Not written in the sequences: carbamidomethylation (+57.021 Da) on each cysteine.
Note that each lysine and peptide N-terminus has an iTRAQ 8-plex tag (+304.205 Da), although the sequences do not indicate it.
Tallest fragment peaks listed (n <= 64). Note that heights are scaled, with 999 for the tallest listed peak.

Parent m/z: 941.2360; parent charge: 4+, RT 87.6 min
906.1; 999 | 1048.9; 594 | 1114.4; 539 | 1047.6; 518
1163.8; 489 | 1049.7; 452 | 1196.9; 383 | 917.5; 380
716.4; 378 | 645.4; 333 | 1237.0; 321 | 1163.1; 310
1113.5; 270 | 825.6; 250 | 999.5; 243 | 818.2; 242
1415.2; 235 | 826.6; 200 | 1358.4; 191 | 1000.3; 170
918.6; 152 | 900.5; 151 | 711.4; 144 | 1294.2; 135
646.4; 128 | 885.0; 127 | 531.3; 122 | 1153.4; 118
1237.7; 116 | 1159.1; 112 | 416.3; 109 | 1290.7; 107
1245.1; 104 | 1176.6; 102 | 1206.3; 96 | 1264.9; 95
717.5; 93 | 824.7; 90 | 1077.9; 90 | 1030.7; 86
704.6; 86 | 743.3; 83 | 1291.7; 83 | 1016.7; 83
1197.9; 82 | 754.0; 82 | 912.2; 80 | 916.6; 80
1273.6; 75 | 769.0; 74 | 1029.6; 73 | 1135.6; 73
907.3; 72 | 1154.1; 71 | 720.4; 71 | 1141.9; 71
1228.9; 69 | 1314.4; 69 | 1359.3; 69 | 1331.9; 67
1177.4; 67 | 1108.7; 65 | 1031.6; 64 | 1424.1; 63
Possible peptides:
1. VNTLNKEVQSEFVEVM(+15.99)NEIW(+31.99)ANDQIR - 90%
Modified residues: oxidation on M16 and dioxidation on W20
Formula: C149[13C]14H261N43[15N]2O54S
Precursor mass error: -1.1 ppm
Intensity explained: 43%
Backbone bonds with an ion: 13 of 25
Measured neutral mass: 3760.915 Da
Peak assignments: 416.3 = y3; 531.3 = y4; 645.4 = y5; 716.4 = y6; 1047.6 = y8; 1176.6 = y9; 1290.7 = y10; 769.0 = y12^2; 754.0 = b8^2; 818.2 = b9^2; 999.5 = b12^2; 1113.5 = b14^2; 1163.1 = b15^2; 1237.0 = b16^2; 1294.2 = b17^2; 1358.4 = b18^2; 1415.2 = b19^2; 916.6 = y7-18; 1029.6 = y8-18; 1273.6 = y10-17; 1154.1 = b15-18^2; 1048.9 = y23^3 or b13^2; 646.4 = y5 M+1; 717.5 = y6 M+1; 1291.7 = y10 M+1

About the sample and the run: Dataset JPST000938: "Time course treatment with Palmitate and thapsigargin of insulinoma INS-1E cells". Origin (species): Rattus rattus. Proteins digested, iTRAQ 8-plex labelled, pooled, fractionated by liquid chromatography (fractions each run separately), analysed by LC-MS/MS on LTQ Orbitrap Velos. Experimental condition: material: INS-1E insulinoma cells; strain: INS-1E. Protein digestion was performed with trypsin. Note that the data were acquired on LTQ Orbitrap Velos with CID fragmentation. MS2 resolution: low (0.5 m/z tolerance).